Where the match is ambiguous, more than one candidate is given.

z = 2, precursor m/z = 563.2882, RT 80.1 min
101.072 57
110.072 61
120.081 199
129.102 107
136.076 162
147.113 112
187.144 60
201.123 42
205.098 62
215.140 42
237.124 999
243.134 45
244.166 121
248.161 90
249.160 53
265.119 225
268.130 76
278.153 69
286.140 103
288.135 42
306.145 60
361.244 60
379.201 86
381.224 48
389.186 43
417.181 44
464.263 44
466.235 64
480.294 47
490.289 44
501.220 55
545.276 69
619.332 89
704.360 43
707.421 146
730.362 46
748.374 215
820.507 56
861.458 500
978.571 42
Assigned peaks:
mz,ion
147.113,y1
248.161,y2
361.244,y3
490.289,y4
619.332,y5
748.374,y6
861.458,y7
265.119,b2
129.102,y1-18
730.362,y6-18
237.124,a2
187.144,internal LT-28
215.140,internal LT
243.134,internal LE
501.220,internal LEEE
136.076,imm(Y)
Peptide candidates:
#1 TYLEEELTK (0.99)
PTMs: none | Molecular formula: C50H80N10O19 | Theoretical neutral mass: 1124.5601 Da | Error: +1.5 ppm | Backbone bonds with an ion: 7 of 8 | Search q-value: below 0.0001
Probably co-isolated: FGTINIVHPK, 2+, precursor 563.33. Ions: b2 205.098, y2 244.166, b3 306.145, y3 381.224, y4 480.294, y6 707.421, y7 820.507, y9 978.571

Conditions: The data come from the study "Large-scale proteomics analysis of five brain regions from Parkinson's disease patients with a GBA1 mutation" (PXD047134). Organism: Homo sapiens. The sample: material: brain tissue; clinical group: idiopathic Parkinson's disease. Peptides were produced with trypsin as the protease. Acquisition: HCD on Q Exactive HF.